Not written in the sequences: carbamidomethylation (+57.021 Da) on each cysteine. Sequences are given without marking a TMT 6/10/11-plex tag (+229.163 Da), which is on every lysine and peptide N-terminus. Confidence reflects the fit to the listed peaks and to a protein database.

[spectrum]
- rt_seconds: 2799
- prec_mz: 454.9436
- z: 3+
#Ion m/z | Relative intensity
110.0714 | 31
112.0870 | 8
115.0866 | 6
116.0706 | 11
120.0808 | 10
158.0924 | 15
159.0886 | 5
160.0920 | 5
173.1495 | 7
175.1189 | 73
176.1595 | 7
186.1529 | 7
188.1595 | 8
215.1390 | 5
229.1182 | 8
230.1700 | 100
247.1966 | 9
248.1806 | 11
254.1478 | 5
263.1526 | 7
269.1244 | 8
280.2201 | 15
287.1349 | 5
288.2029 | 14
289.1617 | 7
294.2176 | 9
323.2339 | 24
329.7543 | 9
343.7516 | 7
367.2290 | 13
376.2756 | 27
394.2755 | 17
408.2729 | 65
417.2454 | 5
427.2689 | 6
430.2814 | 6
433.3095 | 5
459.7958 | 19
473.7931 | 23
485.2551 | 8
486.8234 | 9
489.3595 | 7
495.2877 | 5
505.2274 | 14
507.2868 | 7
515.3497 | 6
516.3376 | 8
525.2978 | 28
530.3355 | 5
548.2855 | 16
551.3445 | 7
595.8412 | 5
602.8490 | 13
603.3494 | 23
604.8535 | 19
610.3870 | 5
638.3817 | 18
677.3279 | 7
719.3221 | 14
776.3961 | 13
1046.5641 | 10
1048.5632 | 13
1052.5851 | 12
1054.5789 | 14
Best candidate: KVEMLER, 0.99
Chemical formula: C54[13C]8H109N13[15N]2O16S | Precursor error: -1.2 ppm | Matched intensity: 39% | Bond coverage: 6 of 6 | Measured neutral mass: 1361.809 Da
Annotation: 175.12: y1, 417.25: y3, 548.29: y4, 677.33: y5, 776.40: y6, 294.22: b1++, 343.75: b2++, 408.27: b3++, 473.79: b4++, 530.34: b5++, 158.09: y1-NH3, 287.13: y2-NH3, 112.09: imm R-NH3, 230.17: tag ion

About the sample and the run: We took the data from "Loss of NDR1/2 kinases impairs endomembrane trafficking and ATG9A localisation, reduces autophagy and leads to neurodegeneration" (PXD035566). The origin of the sample is Mus musculus. Sample conditions: strain: C57BL/6J background; material: hippocampus; time: postnatal day 20; extract: total proteome (phospho-enrichment flow-through), high-pH reversed-phase fraction; tmt mix: 5 control and 5 Ndr1/2 double knockout hippocampi; fraction: high-pH fraction 4. Digestion enzyme: trypsin. The instrument in this experiment was Orbitrap Eclipse; ions were fragmented by HCD.